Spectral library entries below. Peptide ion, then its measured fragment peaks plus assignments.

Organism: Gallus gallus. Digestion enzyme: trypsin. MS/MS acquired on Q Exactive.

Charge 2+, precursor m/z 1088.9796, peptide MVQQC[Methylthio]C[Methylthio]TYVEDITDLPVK
(101.071, 0.55) "imm(Q)"
(104.053, 0.20) "imm(M)"
(110.072, 0.18)
(120.081, 0.37)
(129.096, 0.31)
(136.075, 0.18) "imm(Y)"
(146.092, 0.20)
(147.113, 0.36) "y1"
(158.099, 0.14)
(175.119, 0.17)
(199.119, 0.21)
(201.105, 0.17)
(203.121, 0.56) "a2"
(231.113, 0.31) "b2"
(240.098, 0.32)
(247.057, 0.15)
(257.124, 0.48) "int. QQ"
(278.134, 0.20)
(298.140, 0.14)
(343.230, 1.00) "y3"
(359.175, 0.38) "b3"
(376.128, 0.28)
(389.096, 0.26)
(447.138, 0.32)
(456.320, 0.51) "y4"
(560.224, 0.17)
(571.347, 0.15) "y5"
(672.395, 0.27) "y6"
(785.474, 0.19) "y7"
(900.500, 0.23) "y8"
(964.910, 0.20) "y16-18^2"
(1029.547, 0.46) "y9"
(1081.563, 0.32)
(1128.619, 0.60) "y10"
(1291.674, 0.34) "y11"
(1359.609, 0.36)
(1392.706, 0.31) "y12"
(1458.667, 0.32)
(1541.713, 0.27) "y13"
(1690.689, 0.36) "y14"
Assignment confidence: 99%

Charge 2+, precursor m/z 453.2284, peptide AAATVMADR
(104.054, 0.16) "imm(M)"
(110.072, 0.52)
(115.087, 0.57) "a2"
(120.081, 0.14)
(129.099, 0.26)
(130.081, 0.18)
(136.075, 0.70)
(143.083, 0.77) "b2"
(145.097, 0.11)
(147.111, 0.18)
(155.093, 0.10)
(169.100, 0.13)
(173.110, 0.25)
(175.119, 1.00) "y1"
(187.095, 0.12)
(201.121, 0.11) "int. TV"
(207.113, 0.21)
(209.121, 0.10)
(214.116, 0.18) "b3"
(217.133, 0.19)
(226.131, 0.13)
(237.135, 0.11)
(244.154, 0.21)
(249.160, 0.15)
(254.145, 0.10)
(273.121, 0.14) "y2-17"
(297.159, 0.19) "b4-18"
(331.195, 0.17)
(361.183, 0.20) "y3"
(492.223, 0.72) "y4"
(516.278, 0.24)
(560.280, 0.12)
(591.292, 0.54) "y5"
(631.306, 0.11)
(662.300, 0.13)
(667.337, 0.12)
(673.362, 0.24)
(692.340, 0.50) "y6"
(745.365, 0.11) "y7-18"
(763.376, 0.53) "y7"
Assignment confidence: 99%

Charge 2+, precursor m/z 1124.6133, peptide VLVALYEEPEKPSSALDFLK
(120.081, 0.15) "imm(F)"
(129.102, 0.18) "y1-18"
(136.075, 0.12) "imm(Y)"
(147.113, 0.21) "y1"
(185.156, 0.26)
(213.159, 0.69) "b2"
(217.137, 0.14)
(245.132, 0.25)
(260.196, 0.19) "y2"
(284.197, 0.35) "int. LVA"
(312.227, 0.50) "b3"
(355.223, 0.32)
(383.266, 0.57) "b4"
(397.281, 0.28) "int. LVAL"
(407.265, 0.25) "y3"
(496.351, 0.18) "b5"
(522.291, 0.12) "y4"
(560.328, 0.17)
(659.396, 0.12)
(763.390, 0.41) "b14-17^2"
(876.935, 0.21) "y15^2"
(925.461, 0.16)
(933.473, 0.11) "y16^2"
(968.998, 0.25) "y17^2"
(977.530, 0.57) "y9"
(1018.522, 0.15) "y18^2"
(1044.530, 0.13)
(1072.530, 0.12)
(1102.560, 0.19)
(1105.626, 0.13) "y10"
(1185.614, 0.12)
(1331.719, 1.00) "y12"
(1428.705, 0.12)
(1442.726, 0.12)
(1460.756, 0.26) "y13"
(1525.765, 0.24) "b14-17"
(1589.806, 0.30) "y14"
(1639.790, 0.15)
(1752.872, 0.40) "y15"
(1841.914, 0.12)
Assignment confidence: 99%